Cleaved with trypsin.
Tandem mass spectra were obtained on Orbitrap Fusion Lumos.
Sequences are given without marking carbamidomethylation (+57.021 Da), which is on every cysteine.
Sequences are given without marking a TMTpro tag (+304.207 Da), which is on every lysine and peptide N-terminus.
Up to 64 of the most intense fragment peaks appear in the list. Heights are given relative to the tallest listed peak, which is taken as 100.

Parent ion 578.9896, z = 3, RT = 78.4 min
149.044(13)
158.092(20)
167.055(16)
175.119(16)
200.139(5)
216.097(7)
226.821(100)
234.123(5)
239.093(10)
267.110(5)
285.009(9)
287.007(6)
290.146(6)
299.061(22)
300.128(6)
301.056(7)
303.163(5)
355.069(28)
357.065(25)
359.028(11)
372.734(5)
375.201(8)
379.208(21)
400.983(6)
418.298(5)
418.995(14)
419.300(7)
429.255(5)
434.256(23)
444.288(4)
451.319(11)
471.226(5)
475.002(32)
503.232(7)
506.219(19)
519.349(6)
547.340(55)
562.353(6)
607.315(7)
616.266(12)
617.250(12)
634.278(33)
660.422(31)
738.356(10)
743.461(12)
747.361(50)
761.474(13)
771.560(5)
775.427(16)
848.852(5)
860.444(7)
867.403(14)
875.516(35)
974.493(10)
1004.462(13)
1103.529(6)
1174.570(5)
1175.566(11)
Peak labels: 175.119 y1 +R; 290.146 y2 +D; 506.219 y4 +SE; 634.278 y5 +Q; 747.361 y6 +I; 860.444 y7 +I; 974.493 y8 +N; 434.256 b1 +Q[Deamidated]; 547.340 b2 +I; 660.422 b3 +L; 761.474 b4 +T; 875.516 b5 +N; 158.092 y1-NH3; 616.266 y5-H2O; 617.250 y5-NH3; 743.461 b4-H2O; 519.349 a2; 216.097 int TN
Assignment: Q[Deamidated]ILTNIIQSEDR
Assignment confidence: 0.99
Chemical formula: C68[13C]7H128N18[15N]2O26; Precursor error: -0.8 ppm; Backbone bonds with an ion: 10 of 11; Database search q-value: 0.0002; Residues the ladder does not order: S9-E10